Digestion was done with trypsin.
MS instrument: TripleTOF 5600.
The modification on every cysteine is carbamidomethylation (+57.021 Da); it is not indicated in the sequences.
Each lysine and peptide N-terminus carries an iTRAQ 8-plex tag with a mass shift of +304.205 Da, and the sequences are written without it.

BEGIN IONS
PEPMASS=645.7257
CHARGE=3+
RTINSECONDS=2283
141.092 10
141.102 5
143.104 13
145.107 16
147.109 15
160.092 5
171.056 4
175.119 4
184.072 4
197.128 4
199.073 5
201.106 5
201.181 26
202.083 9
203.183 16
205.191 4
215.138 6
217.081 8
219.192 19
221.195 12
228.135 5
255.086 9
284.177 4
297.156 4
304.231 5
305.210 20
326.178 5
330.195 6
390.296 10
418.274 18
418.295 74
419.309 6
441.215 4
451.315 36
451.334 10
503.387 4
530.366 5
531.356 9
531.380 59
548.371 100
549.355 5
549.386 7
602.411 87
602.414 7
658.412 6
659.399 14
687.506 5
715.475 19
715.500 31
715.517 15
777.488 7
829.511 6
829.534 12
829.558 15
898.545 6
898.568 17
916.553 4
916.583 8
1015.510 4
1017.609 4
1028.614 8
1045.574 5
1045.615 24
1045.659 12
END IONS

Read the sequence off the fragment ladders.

Precursor m/z 645.7257 at 3+ works out to 1934.155 Da neutral mass.

The y series is read from the C-terminus and starts from water plus a proton (19.018):
y1 451.315: +432.297 = K(+304.21)
y2 548.371: +97.056 = P
y4 777.488: +229.117 = possibly Q + T (order not shown)
From the final y ion to the whole peptide (MH+): 1157.67 = an unread stretch

With a proton (1.007) as the starting point, the b ladder from the N-terminus reads:
b1 418.295: +417.288 = L/I with the terminal +304.21
b2 531.380: +113.085 = L/I
b3 602.414: +71.034 = A
b4 715.500: +113.086 = L/I
b5 829.534: +114.034 = N
b6 916.583: +87.049 = S
b7 1045.615: +129.032 = E

Given the precursor mass, the b ion at 1045.615 and the y ion at 777.488 break bonds that are 113.07 apart: L/I

Partial sequence: LLALNSEL{229.117}PK. I and L are not distinguished.

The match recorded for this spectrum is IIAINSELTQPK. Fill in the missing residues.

229.117: TQ, 229.106 by calculation
Its calculated mass is 1934.166 Da, and the precursor gives 1934.155.

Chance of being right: 0.99
Peak labels: internal NS-H2O = 184.07, internal LT-H2O = 197.13, internal NS = 202.08, internal LT = 215.14, internal SE = 217.08, internal IN = 228.14, intact tag = 305.21, a1 = 390.30, b1 = 418.30, y1 = 451.32, a2 = 503.39, b2 = 531.38, y2 = 548.37, b3 = 602.41, y3-NH3 = 659.40, a4 = 687.51, b4 = 715.50, y4 = 777.49, b5 = 829.53, b6-H2O = 898.57, b6 = 916.58, b7 = 1045.62